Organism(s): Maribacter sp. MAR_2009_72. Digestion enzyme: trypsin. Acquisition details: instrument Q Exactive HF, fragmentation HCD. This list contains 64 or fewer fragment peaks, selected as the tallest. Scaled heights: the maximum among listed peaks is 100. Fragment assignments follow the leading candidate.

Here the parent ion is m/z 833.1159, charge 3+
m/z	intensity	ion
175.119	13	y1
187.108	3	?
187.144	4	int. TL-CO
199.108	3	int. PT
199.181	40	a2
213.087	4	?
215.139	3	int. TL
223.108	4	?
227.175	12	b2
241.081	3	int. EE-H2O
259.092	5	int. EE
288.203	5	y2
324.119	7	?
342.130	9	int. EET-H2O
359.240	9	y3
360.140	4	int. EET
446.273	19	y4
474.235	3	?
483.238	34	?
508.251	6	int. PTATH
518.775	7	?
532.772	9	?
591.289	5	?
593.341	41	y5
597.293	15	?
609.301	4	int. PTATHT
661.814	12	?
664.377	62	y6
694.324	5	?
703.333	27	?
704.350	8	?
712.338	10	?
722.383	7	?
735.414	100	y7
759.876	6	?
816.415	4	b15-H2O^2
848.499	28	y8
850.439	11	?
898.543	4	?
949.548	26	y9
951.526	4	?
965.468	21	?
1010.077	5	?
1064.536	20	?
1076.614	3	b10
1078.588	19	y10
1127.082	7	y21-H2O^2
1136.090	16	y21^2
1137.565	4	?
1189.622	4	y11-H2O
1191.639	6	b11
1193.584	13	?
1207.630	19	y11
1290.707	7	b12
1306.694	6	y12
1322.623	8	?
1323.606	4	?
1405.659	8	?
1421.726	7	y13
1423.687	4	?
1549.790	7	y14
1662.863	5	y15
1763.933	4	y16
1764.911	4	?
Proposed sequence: LIPTATHTLQDVEETLAAFSAIR, probability 99%
Molecular formula: C111H181N29O36; Theoretical neutral mass: 2496.3224 Da; Bond coverage: 17 of 22; Measured neutral mass: 2496.326 Da; Order not shown by the fragments: P3-H7